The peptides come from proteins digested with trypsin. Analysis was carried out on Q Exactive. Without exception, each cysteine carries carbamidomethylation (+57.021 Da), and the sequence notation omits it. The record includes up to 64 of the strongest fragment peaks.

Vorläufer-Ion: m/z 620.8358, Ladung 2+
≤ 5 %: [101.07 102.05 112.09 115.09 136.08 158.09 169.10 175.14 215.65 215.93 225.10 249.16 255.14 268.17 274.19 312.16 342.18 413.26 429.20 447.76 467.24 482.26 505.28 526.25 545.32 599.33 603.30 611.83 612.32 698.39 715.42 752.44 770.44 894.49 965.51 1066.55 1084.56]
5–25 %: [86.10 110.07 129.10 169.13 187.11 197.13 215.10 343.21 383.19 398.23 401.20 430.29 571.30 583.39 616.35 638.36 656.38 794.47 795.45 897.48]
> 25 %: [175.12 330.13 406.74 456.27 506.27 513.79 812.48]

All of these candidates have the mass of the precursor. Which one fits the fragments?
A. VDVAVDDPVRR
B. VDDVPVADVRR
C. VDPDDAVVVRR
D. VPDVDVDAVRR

B
Matching b and y ions: 6 for A, 15 for B, 6 for C and 8 for D.

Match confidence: near certain, 98%
Fragment matches: 456.27 [y8²⁺], 406.74 [y7²⁺], 330.13 [b3], 513.79 [y9²⁺], 175.12 [y1], 812.48 [y7], 795.45 [y7-NH3], 430.29 [y3], 383.19 [PVAD internal], 187.11 [a2], 401.20 [a4], 794.47 [y7-H2O], 215.10 [b2], 638.36 [PVADVR internal], 398.23 [y7-NH3²⁺], 169.13 [VP-CO internal], 616.35 [y5], 571.30 [y10²⁺], 197.13 [VP internal], 112.09 [imm(R-NH3)], 545.32 [y4], 1066.55 [b10], 429.20 [b4], 612.32 [precursor-NH3²⁺], 413.26 [y3-NH3], 599.33 [y5-NH3], 505.28 [y9-NH3²⁺], 158.09 [y1-NH3], 611.83 [precursor-H2O²⁺], 447.76 [y8-NH3²⁺], 482.26 [PVADV internal], 268.17 [PVA internal], 526.25 [b5], 715.42 [y6], 698.39 [y6-NH3]